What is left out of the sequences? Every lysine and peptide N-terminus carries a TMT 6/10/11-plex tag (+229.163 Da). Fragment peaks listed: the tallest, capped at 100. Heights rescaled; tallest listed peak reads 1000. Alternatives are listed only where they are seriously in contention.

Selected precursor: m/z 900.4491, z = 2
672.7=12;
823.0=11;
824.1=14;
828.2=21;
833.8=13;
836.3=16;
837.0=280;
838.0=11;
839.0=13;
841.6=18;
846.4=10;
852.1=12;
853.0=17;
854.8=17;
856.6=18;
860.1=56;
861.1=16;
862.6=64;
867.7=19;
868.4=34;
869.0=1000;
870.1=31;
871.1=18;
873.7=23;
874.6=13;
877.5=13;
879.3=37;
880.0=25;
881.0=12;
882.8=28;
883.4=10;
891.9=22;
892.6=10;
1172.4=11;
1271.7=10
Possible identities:
1) YHFNM[Oxidation]GLLM[Oxidation]GEAR: 60%
Identified fragments:
862.6	y8

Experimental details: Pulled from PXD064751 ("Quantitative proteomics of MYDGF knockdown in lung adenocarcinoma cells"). The biological material was derived from Homo sapiens. The digestion used trypsin. Setup: Orbitrap Fusion Lumos, CID. Fragment m/z values are accurate only to about 0.5.